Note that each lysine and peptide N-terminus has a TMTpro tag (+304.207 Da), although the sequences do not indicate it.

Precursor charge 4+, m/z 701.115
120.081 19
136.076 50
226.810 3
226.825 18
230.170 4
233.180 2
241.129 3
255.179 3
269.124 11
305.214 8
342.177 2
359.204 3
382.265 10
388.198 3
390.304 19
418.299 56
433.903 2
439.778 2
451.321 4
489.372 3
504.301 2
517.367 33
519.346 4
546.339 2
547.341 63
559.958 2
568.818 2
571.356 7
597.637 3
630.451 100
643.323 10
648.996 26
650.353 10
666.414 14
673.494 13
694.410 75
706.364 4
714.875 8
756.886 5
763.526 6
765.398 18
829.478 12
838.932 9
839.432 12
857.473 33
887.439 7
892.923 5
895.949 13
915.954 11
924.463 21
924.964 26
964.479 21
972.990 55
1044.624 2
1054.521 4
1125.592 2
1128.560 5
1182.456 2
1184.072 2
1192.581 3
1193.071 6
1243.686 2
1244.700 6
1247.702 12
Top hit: IEFYPGNFTEYEEDRKR (confidence 99%)
Mods: only the fixed ones; Share of listed intensity explained: 72%; Bond coverage: 14 of 16; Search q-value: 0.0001; Source protein: Energy-dependent translational throttle protein EttA (ettA, Q6MNC7); Location: 524-540
Assignments: 763.53 -> y3, 382.27 -> y3 2+, 255.18 -> y3 3+, 439.78 -> y4 2+, 504.30 -> y5 2+, 568.82 -> y6 2+, 650.35 -> y7 2+, 433.90 -> y7 3+, 714.88 -> y8 2+, 765.40 -> y9 2+, 838.93 -> y10 2+, 895.95 -> y11 2+, 597.64 -> y11 3+, 924.46 -> y12 2+, 972.99 -> y13 2+, 649.00 -> y13 3+, 1054.52 -> y14 2+, 1192.58 -> y16 2+, 418.30 -> b1, 547.34 -> b2, 694.41 -> b3, 857.47 -> b4, 1125.59 -> b7, 706.36 -> y8-NH3 2+, 756.89 -> y9-NH3 2+, 887.44 -> y11-NH3 2+, 915.95 -> y12-NH3 2+, 964.48 -> y13-NH3 2+, 1184.07 -> y16-NH3 2+, 390.30 -> a1, 519.35 -> a2, 666.41 -> a3, 829.48 -> a4, 269.12 -> int. PGN, 120.08 -> immonium F, 136.08 -> immonium Y, 305.21 -> whole tag, 839.43 -> y10 2+ M+1, 924.96 -> y12 2+ M+1

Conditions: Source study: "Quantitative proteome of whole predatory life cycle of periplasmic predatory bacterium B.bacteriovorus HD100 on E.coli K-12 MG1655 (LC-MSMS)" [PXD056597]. Sample from Bdellovibrio bacteriovorus HD100. The proteins underwent trypsin digestion. The instrument in this experiment was Orbitrap Fusion Lumos.